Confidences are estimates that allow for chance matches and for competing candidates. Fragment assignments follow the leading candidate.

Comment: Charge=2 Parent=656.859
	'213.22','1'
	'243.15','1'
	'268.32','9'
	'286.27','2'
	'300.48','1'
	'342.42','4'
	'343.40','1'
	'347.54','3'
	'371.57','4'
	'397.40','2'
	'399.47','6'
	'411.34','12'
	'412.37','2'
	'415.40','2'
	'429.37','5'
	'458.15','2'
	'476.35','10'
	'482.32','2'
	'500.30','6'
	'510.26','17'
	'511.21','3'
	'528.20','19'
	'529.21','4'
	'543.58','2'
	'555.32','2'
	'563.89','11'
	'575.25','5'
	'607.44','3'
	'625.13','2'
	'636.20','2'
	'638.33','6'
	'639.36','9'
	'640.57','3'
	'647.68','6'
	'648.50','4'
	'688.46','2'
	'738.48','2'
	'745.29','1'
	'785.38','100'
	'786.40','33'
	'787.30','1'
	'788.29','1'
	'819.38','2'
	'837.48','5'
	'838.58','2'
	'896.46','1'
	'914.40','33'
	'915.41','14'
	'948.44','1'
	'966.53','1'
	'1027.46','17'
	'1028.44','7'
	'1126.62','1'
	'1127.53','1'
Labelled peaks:
  476.35 y4
  575.25 y5 +V
  785.38 y7 +PL
  914.40 y8 +E
  1027.46 y9 +L
  563.89 y10^2+ +V
  399.47 b4
  528.20 b5 +E
  625.13 b6 +P
  837.48 b8 +LV
  966.53 b9 +E
  458.15 y4-H2O
  268.32 b3-H2O
  510.26 b5-H2O
  819.38 b8-H2O
  500.30 a5
  511.21 b5-H2O isotope
  529.21 b5 isotope
  786.40 y7 isotope
  838.58 b8 isotope
  915.41 y8 isotope
  1028.44 y9 isotope
Shortlist:
1. VSVLEPLVEGDR (prob. 99%)
Mods: none
Calculated monoisotopic mass: 1311.7034 Da
Cleavages seen: 8 of 11
Species: Synechocystis sp.
Measured neutral mass: 1311.703 Da
Stretches of unproven order: V1-S2, G10-R12

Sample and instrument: Species sampled: Synechocystis sp. PCC 6803. Digested with trypsin. Measurements were performed with LTQ Orbitrap Velos as the instrument. Fragment masses are of low resolution, good to about 0.5 m/z.